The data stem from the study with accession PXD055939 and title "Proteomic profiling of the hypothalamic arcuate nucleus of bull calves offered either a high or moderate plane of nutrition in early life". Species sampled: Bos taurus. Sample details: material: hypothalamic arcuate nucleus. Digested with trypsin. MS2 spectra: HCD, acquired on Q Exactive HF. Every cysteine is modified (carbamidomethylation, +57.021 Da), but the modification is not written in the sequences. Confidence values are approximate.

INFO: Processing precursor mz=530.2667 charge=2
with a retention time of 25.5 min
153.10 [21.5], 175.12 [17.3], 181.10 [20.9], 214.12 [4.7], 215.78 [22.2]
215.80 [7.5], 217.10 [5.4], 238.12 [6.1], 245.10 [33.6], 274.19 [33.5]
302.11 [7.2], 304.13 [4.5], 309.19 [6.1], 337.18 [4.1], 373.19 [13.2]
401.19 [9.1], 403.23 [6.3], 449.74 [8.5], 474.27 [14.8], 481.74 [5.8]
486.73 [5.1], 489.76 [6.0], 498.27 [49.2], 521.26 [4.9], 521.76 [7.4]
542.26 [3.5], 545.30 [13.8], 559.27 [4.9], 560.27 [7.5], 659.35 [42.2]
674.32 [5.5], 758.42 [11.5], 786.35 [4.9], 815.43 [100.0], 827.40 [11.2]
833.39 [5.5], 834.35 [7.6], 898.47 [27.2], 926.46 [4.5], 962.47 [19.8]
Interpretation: PM(ox)GVNAAEVR
Assignment confidence: very high
Not ruled out: none in contention
Modified residues: oxidation on M2 | Monoisotopic mass: 1058.5179 Da | Matched intensity: 80% | Source protein: Trans-1,2-dihydrobenzene-1,2-diol dehydrogenase (DHDH, Q148L6) | Protein's organism: Bos taurus | Neutral mass: 1058.519 Da
Peak identities:
* 175.12 = y1
* 181.10 = b2-CH4SO
* 214.12 = internal-VN
* 217.10 = a2
* 238.12 = b3-CH4SO
* 245.10 = b2
* 274.19 = y2
* 302.11 = b3
* 304.13 = internal-M(ox)GV
* 337.18 = b4-CH4SO
* 373.19 = a4
* 401.19 = b4
* 403.23 = y3
* 449.74 = y9-CH4SO++
* 474.27 = y4
* 481.74 = y9++
* 498.27 = parent-CH4SO++
* 521.26 = parent-H2O++
* 521.76 = parent-NH3++
* 545.30 = y5
* 659.35 = y6
* 758.42 = y7
* 786.35 = b8
* 815.43 = y8
* 898.47 = y9-CH4SO
* 962.47 = y9